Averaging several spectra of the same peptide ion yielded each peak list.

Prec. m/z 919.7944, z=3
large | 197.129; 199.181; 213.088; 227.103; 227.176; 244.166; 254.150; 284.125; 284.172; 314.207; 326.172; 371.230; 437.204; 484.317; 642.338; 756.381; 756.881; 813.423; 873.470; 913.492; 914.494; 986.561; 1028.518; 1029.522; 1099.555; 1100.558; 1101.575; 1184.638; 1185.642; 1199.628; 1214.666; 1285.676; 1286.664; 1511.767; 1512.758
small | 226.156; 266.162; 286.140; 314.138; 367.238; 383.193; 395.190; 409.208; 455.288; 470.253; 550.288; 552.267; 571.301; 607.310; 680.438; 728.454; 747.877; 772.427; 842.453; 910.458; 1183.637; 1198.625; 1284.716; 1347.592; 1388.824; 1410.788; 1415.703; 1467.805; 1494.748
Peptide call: LLIDIC(gsh)GGEAGPVIDITNEATLPK, probability 90%
Modifications: glutathionylation on C6 | Calculated monoisotopic mass: 2756.3612 Da | Stretches of unproven order: I3-D4, I5-A10, P12-V13, N18-L22, P23-K24
Annotation: y2 +PK = 244.166 | y7 = 772.427 | y8 +T = 873.470 | y9 +I = 986.561 | y10 +D = 1101.575 | y11 +I = 1214.666 | y13 +PV = 1410.788 | y14 +G = 1467.805 | b2 +LL = 227.176 | b4 +ID = 455.288 | b11 = 1347.592 | y2-H2O = 226.156 | a2 = 199.181 | internal GPV = 254.150 | internal GPVI = 367.238

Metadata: Species: Escherichia coli. The method of fragmentation was HCD.